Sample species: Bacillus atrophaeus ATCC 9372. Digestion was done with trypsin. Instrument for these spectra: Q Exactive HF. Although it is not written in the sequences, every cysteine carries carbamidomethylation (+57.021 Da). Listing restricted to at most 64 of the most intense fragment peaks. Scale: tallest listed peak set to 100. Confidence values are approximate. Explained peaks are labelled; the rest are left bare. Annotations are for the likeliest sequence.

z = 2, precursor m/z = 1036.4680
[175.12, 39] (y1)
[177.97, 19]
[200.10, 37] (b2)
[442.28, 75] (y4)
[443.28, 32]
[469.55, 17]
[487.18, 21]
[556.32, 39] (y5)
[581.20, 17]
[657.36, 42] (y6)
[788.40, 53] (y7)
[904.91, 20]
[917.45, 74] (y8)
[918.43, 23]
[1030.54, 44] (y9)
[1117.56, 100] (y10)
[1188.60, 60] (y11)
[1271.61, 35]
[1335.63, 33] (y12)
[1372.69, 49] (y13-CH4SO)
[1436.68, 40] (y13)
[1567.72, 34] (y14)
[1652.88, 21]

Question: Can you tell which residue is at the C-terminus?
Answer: Arginine (R).

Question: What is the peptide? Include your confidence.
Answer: AQASM[Oxidation]MTM[Oxidation]ASLEMTNPAVR (good); else AQASMM[Oxidation]TM[Oxidation]ASLEMTNPAVR (speculative)
The site of the modification is ambiguous.

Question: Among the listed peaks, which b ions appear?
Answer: b2.

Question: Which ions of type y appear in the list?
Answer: y1, y4, y5, y6, y7, y8, y9, y10, y11, y12, y13 and y14.

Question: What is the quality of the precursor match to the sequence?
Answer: The calculated m/z is 1036.4676, so the error is +0.4 ppm.

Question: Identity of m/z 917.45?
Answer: The ion at m/z 917.45 is y8, corresponding to the last 8 residues (EMTNPAVR), charge 1+.